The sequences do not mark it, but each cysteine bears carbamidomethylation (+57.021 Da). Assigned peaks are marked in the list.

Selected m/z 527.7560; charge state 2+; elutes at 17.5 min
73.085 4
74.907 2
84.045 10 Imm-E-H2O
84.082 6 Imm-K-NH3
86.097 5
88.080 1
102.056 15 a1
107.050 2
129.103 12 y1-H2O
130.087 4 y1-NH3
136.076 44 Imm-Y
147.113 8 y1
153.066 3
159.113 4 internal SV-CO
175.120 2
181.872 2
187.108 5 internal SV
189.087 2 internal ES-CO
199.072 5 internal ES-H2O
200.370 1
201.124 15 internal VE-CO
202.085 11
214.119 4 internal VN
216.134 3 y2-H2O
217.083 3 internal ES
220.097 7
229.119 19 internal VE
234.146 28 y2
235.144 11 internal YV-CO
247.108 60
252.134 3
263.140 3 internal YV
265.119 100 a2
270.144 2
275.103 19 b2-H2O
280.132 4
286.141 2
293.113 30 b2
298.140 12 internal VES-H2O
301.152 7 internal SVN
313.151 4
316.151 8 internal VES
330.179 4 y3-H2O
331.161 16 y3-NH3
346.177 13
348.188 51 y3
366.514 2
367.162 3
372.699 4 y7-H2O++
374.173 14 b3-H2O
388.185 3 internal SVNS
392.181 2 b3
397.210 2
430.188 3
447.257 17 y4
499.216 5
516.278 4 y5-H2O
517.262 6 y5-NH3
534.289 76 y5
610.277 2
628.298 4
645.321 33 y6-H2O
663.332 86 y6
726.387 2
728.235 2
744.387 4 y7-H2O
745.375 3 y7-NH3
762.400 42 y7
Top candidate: EYVESVNSK - confident, 99%
Modified residues: none
Intensity explained: 83%
Cleavages seen: 7 of 8
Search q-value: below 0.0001
Neutral mass: 1053.497 Da
Residues the ladder does not order: E1-Y2

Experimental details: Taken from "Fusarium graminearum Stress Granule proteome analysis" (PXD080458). The material is from Fusarium graminearum. The study characterises heat shock-induced stress granule-like structures in the wheat pathogen Fusarium graminearum, using purification followed by RNA-seq and proteomics. Proteins in the stress granule-enriched fraction were compared with whole-cell lysate under heat shock to find putative stress granule components, such as the mRNA export factor FgYra1. Stress granule-enriched fraction separated by SDS-PAGE; bands excised and trypsin digested; EASY-nLC-1000 with PepMap C18, 90 min gradient; Q Exactive, positive mode, data-dependent top-10 HCD. Recorded for this sample: extract: stress granule-enriched fraction. The enzyme used for digestion was trypsin. Data were collected on Q Exactive.